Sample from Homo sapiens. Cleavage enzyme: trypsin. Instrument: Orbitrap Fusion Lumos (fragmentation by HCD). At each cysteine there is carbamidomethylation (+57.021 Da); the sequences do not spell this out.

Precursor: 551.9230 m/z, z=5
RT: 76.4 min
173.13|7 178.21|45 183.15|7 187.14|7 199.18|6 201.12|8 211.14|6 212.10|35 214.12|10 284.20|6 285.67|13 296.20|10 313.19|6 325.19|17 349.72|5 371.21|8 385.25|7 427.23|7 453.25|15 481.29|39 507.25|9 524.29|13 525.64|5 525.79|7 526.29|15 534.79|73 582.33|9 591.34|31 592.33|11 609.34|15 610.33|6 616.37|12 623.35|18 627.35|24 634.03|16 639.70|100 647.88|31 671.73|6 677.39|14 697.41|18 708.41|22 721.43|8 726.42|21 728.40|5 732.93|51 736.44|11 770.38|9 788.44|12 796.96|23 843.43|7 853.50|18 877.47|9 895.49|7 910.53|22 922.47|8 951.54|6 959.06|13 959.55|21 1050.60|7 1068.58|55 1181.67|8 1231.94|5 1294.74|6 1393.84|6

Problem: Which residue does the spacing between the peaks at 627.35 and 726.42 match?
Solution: The peaks are 99.07 apart, matching valine (V) with residue mass 99.07.

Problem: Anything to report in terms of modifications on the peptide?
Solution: Reportable modification: yes; a diglycine remnant of ubiquitin on K20.

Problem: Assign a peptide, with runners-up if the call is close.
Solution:
#1 VTIAQGGVLPNIQAVLLPKK(+114.04)TESHK	85%
#2 VTIAQGGVLPNIQAVLLPK(+114.04)KTESHK	15%
Too few site-determining ions to place the modification firmly.

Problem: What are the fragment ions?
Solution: 371.21 y3 +SHK, 843.43 y6 +K(+114.04)TE, 1068.58 y8 +PK, 534.79 y8²⁺, 1181.67 y9 +L, 591.34 y9²⁺, 1294.74 y10 +L, 647.88 y10²⁺, 697.41 y11²⁺ +V, 732.93 y12²⁺ +A, 796.96 y13²⁺ +Q, 853.50 y14²⁺ +I, 910.53 y15²⁺ +N, 959.06 y16²⁺ +P, 639.70 y16³⁺, 677.39 y17³⁺ +L, 201.12 b2 +VT, 385.25 b4 +IA, 627.35 b7 +QGG, 726.42 b8 +V, 1050.60 b11 +LPN, 525.79 y8-H2O²⁺, 582.33 y9-H2O²⁺, 788.44 y13-NH3²⁺, 296.20 b3-H2O, 609.34 b7-H2O, 708.41 b8-H2O, 173.13 a2, 183.15 LP-CO internal, 211.14 LP internal, 212.10 PN internal, 214.12 GGV internal, 284.20 AVL internal, 313.19 IAQ internal, 325.19 LPN internal, 427.23 NIQA internal, 453.25 PNIQ internal, 524.29 PNIQA internal, 959.55 y16²⁺ 13C

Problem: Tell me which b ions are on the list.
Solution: b2, b4, b7, b8 and b11.

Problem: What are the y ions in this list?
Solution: y3, y6, y8, y9, y10, y11, y12, y13, y14, y15, y16 and y17.

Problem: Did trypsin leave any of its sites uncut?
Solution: 1, located after K19.